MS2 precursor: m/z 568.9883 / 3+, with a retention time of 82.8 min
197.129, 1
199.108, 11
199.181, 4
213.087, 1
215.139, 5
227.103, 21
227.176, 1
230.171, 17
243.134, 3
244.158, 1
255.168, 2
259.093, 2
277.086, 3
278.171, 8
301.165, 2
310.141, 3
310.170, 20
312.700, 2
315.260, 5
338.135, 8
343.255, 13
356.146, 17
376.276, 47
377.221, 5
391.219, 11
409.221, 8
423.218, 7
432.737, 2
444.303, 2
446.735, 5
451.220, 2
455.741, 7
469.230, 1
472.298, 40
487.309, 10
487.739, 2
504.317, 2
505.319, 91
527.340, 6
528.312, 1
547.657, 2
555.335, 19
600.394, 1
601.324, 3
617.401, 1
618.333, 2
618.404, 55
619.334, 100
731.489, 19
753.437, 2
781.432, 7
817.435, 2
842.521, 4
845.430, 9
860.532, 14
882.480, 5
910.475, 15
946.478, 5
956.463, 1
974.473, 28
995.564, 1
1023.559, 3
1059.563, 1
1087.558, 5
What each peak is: y1 = 376.28; y2 = 505.32; y3 = 618.40; y4 = 731.49; y5 = 860.53; b1 = 343.26; b2 = 472.30; b3 = 619.33; b5 = 845.43; b6 = 974.47; b7 = 1087.56; y2-H2O = 487.31; y2-H2O^2 = 244.16; y3-H2O = 600.39; y5-H2O = 842.52; b3-CH4SO = 555.34; b3-H2O = 601.32; b5-CH4SO = 781.43; b6-CH4SO = 910.48; b6-H2O = 956.46; b7-CH4SO = 1023.56; a1 = 315.26; a2 = 444.30; a5 = 817.44; a6 = 946.48; a7 = 1059.56; prec-CH4SO^3 = 547.66; int PE-CO = 199.11; int LL-CO = 199.18; int EL-CO = 215.14; int PE = 227.10; int LL = 227.18; int EL = 243.13; int EE = 259.09; int EM[Oxidation] = 277.09; int PEE-H2O = 338.14; int PEE = 356.15; int PEEL = 469.23; whole tag = 230.17
Candidate peptides:
  [TMT6plex]-IEM[Oxidation]PEELLEK[TMT6plex] (99%)
Molecular formula: C70[13C]8H131N13[15N]2O24S
Monoisotopic mass: 1703.9421 Da
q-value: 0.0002
Source protein: Trehalose 6-phosphate phosphatase (Tppl, Q9VM18)
Organism: Drosophila melanogaster
Order not fixed by the main ion series: P4-E5

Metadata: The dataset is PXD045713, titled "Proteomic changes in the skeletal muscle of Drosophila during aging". Material from Drosophila melanogaster was analysed. The sample: run type: fraction series; strain: w1118; material: thorax (skeletal muscle), male; mixed conditions: age 1 week and 8 weeks; fraction: 13. Digestion of the proteins employed trypsin. Mass spectrometer Orbitrap Fusion, fragmentation HCD.